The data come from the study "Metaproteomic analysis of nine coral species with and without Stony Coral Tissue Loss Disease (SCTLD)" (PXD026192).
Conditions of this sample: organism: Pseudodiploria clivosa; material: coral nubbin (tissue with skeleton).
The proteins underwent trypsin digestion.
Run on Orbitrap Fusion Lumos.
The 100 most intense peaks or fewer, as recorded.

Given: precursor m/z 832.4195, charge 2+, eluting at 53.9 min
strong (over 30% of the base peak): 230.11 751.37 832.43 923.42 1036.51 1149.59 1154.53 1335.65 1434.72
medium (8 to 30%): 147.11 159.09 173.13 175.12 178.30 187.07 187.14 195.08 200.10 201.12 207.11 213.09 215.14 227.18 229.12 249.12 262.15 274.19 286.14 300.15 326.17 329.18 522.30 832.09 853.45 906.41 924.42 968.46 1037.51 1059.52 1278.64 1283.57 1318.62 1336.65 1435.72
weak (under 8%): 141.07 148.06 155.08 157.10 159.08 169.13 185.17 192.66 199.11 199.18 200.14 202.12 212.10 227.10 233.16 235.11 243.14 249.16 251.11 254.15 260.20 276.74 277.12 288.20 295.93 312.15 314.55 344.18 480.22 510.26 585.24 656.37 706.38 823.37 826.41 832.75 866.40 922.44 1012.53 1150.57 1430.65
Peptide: TQVGELIGDNDLFSR
Conf.: confident
Elemental formula: C71H114N20O26 | Theoretical neutral mass: 1662.8213 Da | Bond coverage: 11 of 14 | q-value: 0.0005 | Neutral mass: 1662.824 Da
Annotation: 157.10: internal-VG; 159.08: internal-GE-CO; 175.12: y1; 187.07: internal-GE; 199.18: internal-LI-CO; 201.12: internal-DL-CO; 202.12: a2; 207.11: internal-FS-CO; 212.10: b2-H2O; 213.09: b2-NH3; 215.14: internal-EL-CO; 227.18: internal-LI; 229.12: internal-DL; 230.11: b2; 235.11: internal-FS; 243.14: internal-EL; 262.15: y2; 286.14: internal-VGE; 300.15: internal-GEL; 329.18: b3; 522.30: y4; 751.37: y6; 866.40: y7; 923.42: y8; 924.42: y8 isotope; 1036.51: y9; 1037.51: y9 isotope; 1149.59: y10; 1278.64: y11; 1318.62: y12-NH3; 1335.65: y12; 1336.65: y12 isotope; 1434.72: y13; 1435.72: y13 isotope